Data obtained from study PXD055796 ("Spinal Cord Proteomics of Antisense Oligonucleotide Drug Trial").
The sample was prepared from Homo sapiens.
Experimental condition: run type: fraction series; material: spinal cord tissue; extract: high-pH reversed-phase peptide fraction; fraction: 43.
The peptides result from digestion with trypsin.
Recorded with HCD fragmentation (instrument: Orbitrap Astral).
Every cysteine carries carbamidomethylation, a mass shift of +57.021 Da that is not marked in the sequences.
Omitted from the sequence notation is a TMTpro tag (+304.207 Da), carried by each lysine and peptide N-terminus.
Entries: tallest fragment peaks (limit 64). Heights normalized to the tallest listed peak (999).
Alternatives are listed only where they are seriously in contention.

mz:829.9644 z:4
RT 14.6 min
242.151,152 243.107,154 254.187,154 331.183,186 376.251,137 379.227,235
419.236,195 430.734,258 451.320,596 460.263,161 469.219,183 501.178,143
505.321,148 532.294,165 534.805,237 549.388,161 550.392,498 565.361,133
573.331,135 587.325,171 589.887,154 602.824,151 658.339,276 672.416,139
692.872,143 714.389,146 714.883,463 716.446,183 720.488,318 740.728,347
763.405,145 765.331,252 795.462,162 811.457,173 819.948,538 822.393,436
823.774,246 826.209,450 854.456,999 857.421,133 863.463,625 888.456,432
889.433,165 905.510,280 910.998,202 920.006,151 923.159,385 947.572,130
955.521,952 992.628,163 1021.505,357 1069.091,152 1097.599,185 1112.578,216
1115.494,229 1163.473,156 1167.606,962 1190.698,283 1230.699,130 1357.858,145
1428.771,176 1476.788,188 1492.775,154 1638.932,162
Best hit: GRPGFYFGELPLSLAACTNQLGIVK 0.90
PTMs: only the fixed ones | Theoretical neutral mass: 3315.8299 Da | Precursor error: -0.4 ppm | Bond coverage: 11 of 24 | From protein: Transient receptor potential cation channel subfamily V member 1 (TRPV1, Q8NER1) | Measured neutral mass: 3315.828 Da | Order taken from the database: G1-G4, F5-E9, A16-L21, G22-I23
Ions assigned:
mz,ion
451.320,y1
550.392,y2
658.339,b9++
672.416,b4
714.883,b10++
720.488,y4
763.405,b11++
819.948,b12++
854.456,b13-H2O++
863.463,b13++
910.998,b14-H2O++
920.006,b14++
955.521,b15++
1112.578,b7-NH3
1428.771,b10